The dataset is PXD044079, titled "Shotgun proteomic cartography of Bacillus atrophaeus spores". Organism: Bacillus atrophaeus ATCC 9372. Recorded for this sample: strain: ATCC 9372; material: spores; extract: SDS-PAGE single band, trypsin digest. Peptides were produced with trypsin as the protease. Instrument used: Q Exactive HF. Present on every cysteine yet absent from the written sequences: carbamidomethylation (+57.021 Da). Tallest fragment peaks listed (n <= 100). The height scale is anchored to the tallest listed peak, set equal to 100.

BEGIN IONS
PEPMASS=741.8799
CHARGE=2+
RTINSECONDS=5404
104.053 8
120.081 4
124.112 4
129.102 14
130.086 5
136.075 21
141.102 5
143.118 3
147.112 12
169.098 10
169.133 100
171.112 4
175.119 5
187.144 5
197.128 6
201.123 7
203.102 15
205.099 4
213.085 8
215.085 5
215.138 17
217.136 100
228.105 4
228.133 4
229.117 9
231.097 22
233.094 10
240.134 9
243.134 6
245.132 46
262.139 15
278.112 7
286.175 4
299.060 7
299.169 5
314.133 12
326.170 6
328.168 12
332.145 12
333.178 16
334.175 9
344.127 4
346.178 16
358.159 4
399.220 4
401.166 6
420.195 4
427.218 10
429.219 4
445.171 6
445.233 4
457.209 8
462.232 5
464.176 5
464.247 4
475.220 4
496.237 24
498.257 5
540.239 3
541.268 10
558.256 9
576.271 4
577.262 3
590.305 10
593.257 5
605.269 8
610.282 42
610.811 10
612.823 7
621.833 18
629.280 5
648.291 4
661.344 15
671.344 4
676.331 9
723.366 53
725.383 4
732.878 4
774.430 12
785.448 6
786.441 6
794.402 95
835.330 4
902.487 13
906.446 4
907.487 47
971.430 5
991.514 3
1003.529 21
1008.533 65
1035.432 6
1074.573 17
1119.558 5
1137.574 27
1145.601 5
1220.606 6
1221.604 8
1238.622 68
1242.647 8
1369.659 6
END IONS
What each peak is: y1 +K at 147.11, y2 +D at 262.14, y3 +A at 333.18, y4 +Y at 496.24, y5 +N at 610.28, y6 +L at 723.37, y7 +A at 794.40, y8 +L at 907.49, y9 +T at 1008.53, y10 +E at 1137.57, y11 +T at 1238.62, y12 +M at 1369.66, b2 +LM at 245.13, b3 +T at 346.18, b4 +E at 475.22, b5 +T at 576.27, b11 at 1221.60, y1-H2O at 129.10, y1-NH3 at 130.09, y5-NH3 at 593.26, y9-NH3 at 991.51, y10-H2O at 1119.56, y11-H2O at 1220.61, y11-H2O^2+ at 610.81, y12-H2O^2+ at 676.33, b3-H2O at 328.17, b4-H2O at 457.21, b5-H2O at 558.26, b6-H2O at 671.34, a2 at 217.14, prec-H2O^2+ at 732.88, TL-CO internal at 187.14, TL-H2O internal at 197.13, TE-CO internal at 203.10, MT-CO internal at 205.10, TE-H2O internal at 213.09, MT-H2O internal at 215.09, TL internal at 215.14, LN internal at 228.13, TE internal at 231.10, MT internal at 233.09, NY internal at 278.11, TLA internal at 286.18, ALN internal at 299.17, TET-H2O internal at 314.13, TET internal at 332.15, ALNY internal at 462.23, NYAD internal at 464.18, imm(M) at 104.05, imm(Y) at 136.08
Suggested sequence: LMTETLALNYADK - 99%
Chemical formula: C65H107N15O22S
Error: +1.1 ppm
Share of listed intensity explained: 68%
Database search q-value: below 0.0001
Protein's organism: Bacillus atrophaeus
Residues the ladder does not order: none